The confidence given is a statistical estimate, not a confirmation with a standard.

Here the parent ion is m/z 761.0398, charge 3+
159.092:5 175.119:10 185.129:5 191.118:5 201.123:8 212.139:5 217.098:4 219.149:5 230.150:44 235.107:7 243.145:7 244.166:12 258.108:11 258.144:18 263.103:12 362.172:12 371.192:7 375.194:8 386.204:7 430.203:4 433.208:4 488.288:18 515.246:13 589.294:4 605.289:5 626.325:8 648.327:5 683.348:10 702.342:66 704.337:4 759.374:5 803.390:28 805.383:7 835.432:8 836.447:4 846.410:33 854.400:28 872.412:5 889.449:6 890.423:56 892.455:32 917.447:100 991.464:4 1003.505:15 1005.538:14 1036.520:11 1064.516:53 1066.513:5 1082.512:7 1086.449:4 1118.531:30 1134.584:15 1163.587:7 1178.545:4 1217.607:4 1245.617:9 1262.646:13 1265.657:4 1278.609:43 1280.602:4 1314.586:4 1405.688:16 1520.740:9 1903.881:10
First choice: [Carbamidomethyl]-TDRPVGYAFVDLSTPTEAER
Match probability: 45%
Also possible: TD[Carbamidomethyl]RPVGYAFVDLSTPTEAER (15%)
Peak labels, assuming the first: 175.119 (y1+), 201.123 (int. LS), 235.107 (int. YA), 362.172 (int. FVD), 375.194 (y3+), 430.203 (b3+), 433.208 (int. AFVD), 605.289 (y5+), 626.325 (b5+), 683.348 (b6+), 702.342 (y6+), 803.390 (y7+), 846.410 (b7+), 872.412 (y8-H2O+), 889.449 (b16++), 890.423 (y8+), 917.447 (b8+), 1003.505 (y9+), 1036.520 (a9+), 1064.516 (b9+), 1118.531 (y10+), 1163.587 (b10+), 1217.607 (y11+), 1278.609 (b11+)

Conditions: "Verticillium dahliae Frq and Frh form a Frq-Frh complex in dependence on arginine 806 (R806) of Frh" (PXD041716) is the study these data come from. The origin of the sample is Verticillium dahliae JR2. The sample: strain: JR2; material: mycelium; medium: simulated xylem medium; time: 2 days; extract: GFP pull-down eluate. Protein cleavage by trypsin. The mass spectrometer was Q Exactive HF. Processing: isotope clusters collapsed and converted to charge 1; other peaks left as measured.